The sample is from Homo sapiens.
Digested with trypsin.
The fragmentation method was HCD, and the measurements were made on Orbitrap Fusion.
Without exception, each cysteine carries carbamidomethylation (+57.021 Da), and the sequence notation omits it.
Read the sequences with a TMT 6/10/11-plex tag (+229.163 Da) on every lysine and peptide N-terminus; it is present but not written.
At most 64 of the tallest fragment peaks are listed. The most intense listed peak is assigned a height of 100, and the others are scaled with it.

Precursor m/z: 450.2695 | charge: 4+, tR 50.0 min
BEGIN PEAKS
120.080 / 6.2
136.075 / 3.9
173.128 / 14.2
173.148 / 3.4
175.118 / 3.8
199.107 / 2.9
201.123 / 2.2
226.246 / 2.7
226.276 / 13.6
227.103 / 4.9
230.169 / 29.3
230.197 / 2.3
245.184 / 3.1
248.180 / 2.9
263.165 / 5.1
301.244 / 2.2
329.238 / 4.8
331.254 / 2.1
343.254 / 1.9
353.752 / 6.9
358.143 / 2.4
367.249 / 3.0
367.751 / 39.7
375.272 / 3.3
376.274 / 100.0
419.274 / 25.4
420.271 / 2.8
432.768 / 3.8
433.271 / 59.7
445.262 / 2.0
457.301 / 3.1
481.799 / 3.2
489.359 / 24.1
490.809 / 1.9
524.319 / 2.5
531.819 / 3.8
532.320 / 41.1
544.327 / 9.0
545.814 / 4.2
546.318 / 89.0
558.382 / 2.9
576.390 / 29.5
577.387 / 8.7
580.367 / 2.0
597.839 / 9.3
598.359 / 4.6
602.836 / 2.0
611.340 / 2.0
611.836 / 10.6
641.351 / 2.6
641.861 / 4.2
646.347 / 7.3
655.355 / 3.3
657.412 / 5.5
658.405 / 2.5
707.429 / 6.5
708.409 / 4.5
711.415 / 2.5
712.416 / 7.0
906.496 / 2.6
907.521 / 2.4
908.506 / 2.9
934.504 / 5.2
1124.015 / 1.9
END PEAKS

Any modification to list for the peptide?
Negative.

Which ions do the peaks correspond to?
120.08 (immonium F), 173.13 (int. SI-CO), 199.11 (int. PE-CO), 201.12 (int. SI), 227.10 (int. PE), 230.17 (intact tag), 245.18 (y2++), 358.14 (int. MPE), 367.75 (b2++), 376.27 (y1+), 433.27 (b3++), 481.80 (b4++), 489.36 (y2+), 546.32 (b5++), 558.38 (y3-H2O+), 576.39 (y3+), 602.84 (b6-H2O++), 611.84 (b6++), 646.35 (b7-H2O++), 655.36 (b7++), 707.43 (y4+), 711.42 (y8++)

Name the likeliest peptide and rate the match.
1) FKMPEMSIK - 99%